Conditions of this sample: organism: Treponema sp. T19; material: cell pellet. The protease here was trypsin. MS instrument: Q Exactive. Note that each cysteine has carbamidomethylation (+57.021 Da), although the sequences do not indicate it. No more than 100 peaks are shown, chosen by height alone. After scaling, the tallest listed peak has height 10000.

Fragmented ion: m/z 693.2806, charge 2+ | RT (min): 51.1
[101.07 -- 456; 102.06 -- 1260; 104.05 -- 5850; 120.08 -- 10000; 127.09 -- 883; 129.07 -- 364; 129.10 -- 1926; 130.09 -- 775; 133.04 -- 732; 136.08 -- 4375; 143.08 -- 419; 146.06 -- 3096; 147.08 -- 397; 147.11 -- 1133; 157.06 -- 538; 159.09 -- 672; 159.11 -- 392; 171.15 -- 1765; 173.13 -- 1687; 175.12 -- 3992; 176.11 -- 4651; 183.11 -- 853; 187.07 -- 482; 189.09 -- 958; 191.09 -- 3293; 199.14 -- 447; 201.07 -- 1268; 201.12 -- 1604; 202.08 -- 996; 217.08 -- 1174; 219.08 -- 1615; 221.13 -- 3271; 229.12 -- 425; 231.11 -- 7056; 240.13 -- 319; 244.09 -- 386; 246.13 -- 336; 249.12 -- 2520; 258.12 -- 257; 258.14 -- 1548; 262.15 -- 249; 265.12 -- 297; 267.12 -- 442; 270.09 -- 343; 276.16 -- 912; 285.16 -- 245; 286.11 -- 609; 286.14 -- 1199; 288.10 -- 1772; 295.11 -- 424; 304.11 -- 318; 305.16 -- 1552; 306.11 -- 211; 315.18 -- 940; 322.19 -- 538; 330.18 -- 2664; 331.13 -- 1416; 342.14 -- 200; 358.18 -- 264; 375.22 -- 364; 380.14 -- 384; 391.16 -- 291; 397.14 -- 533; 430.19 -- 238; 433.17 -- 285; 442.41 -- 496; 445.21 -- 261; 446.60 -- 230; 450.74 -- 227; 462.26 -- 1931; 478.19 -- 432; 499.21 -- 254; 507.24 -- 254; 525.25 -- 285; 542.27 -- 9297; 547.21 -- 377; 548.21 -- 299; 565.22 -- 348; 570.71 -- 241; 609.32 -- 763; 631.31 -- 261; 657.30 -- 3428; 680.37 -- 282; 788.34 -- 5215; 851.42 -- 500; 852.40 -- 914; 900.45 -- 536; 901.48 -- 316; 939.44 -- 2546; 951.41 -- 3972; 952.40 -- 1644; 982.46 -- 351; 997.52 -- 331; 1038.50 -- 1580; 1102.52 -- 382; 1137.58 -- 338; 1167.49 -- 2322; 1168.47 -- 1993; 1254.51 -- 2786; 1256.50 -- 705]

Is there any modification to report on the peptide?
No, nothing to report.

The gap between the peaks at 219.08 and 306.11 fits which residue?
Gap of 87.03 observed, consistent with residue mass 87.03 for serine (S).

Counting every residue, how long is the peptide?
The peptide is 11 residues long.

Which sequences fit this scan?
{"MSSEYMDGYFR": "very strong"}

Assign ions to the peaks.
175.12 = y1 | 322.19 = y2 | 542.27 = y4 | 657.30 = y5 | 788.34 = y6 | 951.41 = y7 | 1167.49 = y9 | 1254.51 = y10 | 219.08 = b2 | 306.11 = b3 | 305.16 = y2-NH3 | 525.25 = y4-NH3 | 201.07 = b2-H2O | 288.10 = b3-H2O | 191.09 = a2 | 189.09 = int. SE-CO | 217.08 = int. SE | 267.12 = int. YM-CO | 286.11 = int. SSE-H2O | 295.11 = int. YM | 304.11 = int. SSE | 380.14 = int. SEY | 102.06 = imm E | 104.05 = imm M | 120.08 = imm F | 136.08 = imm Y
Further peaks fit a co-eluting peptide: FTVVSNEFSVEK, charge 2, m/z 693.35; its peaks: 147.11 = y1 | 249.12 = b2 | 276.16 = y2 | 375.22 = y3 | 462.26 = y4 | 609.32 = y5 | 939.44 = y8 | 1137.58 = y10